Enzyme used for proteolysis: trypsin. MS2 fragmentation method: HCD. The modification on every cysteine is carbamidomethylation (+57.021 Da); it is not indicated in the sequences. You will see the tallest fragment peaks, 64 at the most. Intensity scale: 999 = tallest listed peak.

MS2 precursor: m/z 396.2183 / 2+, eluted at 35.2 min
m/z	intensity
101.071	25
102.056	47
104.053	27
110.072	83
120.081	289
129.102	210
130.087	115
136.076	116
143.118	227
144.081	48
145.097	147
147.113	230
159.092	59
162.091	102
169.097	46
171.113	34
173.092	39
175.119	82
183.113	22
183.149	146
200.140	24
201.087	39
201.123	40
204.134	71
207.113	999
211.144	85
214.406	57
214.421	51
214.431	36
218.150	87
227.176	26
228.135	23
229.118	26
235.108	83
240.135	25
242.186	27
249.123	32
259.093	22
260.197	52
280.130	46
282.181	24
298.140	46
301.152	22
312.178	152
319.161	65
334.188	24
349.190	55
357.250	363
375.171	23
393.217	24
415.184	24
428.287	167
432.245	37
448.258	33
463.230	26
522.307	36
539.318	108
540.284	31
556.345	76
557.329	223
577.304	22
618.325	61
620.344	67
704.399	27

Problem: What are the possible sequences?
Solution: SFEAPIK (99%)

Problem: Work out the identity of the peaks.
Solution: y1 = 147.113, y2 = 260.197, y3 = 357.250, y4 = 428.287, y5 = 557.329, y6 = 704.399, b2 = 235.108, y1-H2O = 129.102, y1-NH3 = 130.087, y2-H2O = 242.186, y5-H2O = 539.318, a2 = 207.113, int. AP = 169.097, int. EA-CO = 173.092, int. PI-CO = 183.149, int. EA = 201.087, int. PI = 211.144, int. EAP-H2O = 280.130, int. API = 282.181, int. EAP = 298.140, imm(E) = 102.056, imm(F) = 120.081

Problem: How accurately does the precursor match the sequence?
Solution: The calculated m/z equals 396.2185; accordingly, the error equals -0.6 ppm.